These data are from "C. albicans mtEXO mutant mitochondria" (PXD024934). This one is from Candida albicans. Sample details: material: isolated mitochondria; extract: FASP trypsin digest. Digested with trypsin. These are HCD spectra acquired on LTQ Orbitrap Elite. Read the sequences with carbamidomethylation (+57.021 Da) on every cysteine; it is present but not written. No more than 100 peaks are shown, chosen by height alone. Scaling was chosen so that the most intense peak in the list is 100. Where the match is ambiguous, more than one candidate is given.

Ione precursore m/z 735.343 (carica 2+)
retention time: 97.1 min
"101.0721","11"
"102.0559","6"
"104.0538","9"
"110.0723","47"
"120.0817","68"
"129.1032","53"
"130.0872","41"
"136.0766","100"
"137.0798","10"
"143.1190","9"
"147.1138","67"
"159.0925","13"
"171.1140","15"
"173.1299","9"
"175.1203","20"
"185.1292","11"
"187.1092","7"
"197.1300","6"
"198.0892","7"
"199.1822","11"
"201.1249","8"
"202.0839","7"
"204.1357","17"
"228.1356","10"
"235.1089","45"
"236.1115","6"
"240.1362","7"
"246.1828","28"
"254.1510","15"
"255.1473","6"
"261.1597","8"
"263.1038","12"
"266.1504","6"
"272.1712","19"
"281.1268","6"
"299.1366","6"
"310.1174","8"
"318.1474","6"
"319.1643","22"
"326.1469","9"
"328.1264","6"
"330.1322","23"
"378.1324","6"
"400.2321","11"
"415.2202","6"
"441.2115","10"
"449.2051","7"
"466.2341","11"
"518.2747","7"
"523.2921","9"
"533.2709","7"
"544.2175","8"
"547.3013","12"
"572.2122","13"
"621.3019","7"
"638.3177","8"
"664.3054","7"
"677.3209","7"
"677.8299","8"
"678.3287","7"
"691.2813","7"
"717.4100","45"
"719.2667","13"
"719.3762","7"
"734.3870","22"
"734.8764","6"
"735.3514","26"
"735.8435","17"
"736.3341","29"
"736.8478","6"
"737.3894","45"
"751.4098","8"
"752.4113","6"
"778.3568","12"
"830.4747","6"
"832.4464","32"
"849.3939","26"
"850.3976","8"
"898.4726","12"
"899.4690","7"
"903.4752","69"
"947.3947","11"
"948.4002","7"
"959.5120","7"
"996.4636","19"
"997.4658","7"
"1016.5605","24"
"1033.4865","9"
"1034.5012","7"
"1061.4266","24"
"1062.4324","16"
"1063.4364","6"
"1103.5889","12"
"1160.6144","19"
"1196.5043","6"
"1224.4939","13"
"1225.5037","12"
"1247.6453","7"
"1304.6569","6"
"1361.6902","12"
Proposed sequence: DFGDHFIDNYVK (confidence 99%)
Calculated mass: 1468.6623 Da
Matched intensity: 42%
Backbone bonds with an ion: 10 of 11
From protein: Protein kinase (ABC1, A0A1D8PCI9)
Location: 434-445
Order taken from the database: G3-D4
Peak annotations:
ion	m/z
imm H	110.0723
imm F	120.0817
y1-H2O	129.1032
y1-NH3	130.0872
imm Y	136.0766
imm Y isotope	137.0798
y1	147.1138
a2	235.1089
a2 isotope	236.1115
y2	246.1828
b2	263.1038
GDH internal	310.1174
y8^2	518.2747
y4	523.2921
a5	544.2175
b5	572.2122
y5	638.3177
y11^2	677.8299
y11^2 isotope	678.3287
y6	751.4098
y6 isotope	752.4113
y7	898.4726
y7 isotope	899.4690
b8	947.3947
b8 isotope	948.4002
b9	1061.4266
b9 isotope	1062.4324
b9 2nd isotope	1063.4364
a10	1196.5043
b10	1224.4939
b10 isotope	1225.5037